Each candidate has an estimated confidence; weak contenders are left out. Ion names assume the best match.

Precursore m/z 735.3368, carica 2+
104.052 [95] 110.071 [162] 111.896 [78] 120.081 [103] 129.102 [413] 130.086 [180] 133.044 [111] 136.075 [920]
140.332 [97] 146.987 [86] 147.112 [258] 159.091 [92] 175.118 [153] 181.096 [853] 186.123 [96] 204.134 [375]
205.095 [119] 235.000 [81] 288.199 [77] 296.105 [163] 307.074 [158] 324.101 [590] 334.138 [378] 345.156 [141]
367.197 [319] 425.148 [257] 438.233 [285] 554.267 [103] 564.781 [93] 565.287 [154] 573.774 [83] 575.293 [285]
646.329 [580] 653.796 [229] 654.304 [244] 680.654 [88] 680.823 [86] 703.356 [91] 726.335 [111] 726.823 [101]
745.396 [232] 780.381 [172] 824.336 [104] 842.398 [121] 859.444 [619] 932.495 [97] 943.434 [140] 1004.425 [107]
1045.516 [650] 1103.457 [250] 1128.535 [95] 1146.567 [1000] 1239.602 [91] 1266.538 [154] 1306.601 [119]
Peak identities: 147.11 (y1), 204.13 (y2), 367.20 (y3), 438.23 (y4), 575.29 (y5), 646.33 (y6), 745.40 (y7), 859.44 (y8), 1045.52 (y9), 1146.57 (y10), 1306.60 (y11), 653.80 (y11 2+), 324.10 (b2), 425.15 (b3), 824.34 (b6), 1266.54 (b10), 129.10 (y1-H2O), 130.09 (y1-NH3), 186.12 (y2-H2O), 564.78 (y10-H2O 2+), 296.11 (a2), 726.34 (precursor-H2O 2+), 726.82 (precursor-NH3 2+), 110.07 (immonium H), 133.04 (immonium C(cam)), 136.08 (immonium Y), 159.09 (immonium W)
What it could be:
1. YC[+57.0215]TWNVAHAYGK 0.99
Precursor mass error: +2.2 ppm | Share of listed intensity explained: 66% | From protein: Glutamine synthetase (glnA, A0A944QV44) | Order taken from the database: none

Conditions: Sample details: organism: Loripes orbiculatus with symbionts (Candidatus Thiodiazotropha taylori, Shewanella sp.); material: gill tissue; setting: intertidal seagrass sediment. The enzyme used for digestion was trypsin. Peptides were fragmented with HCD and the spectra were recorded on Q Exactive HF.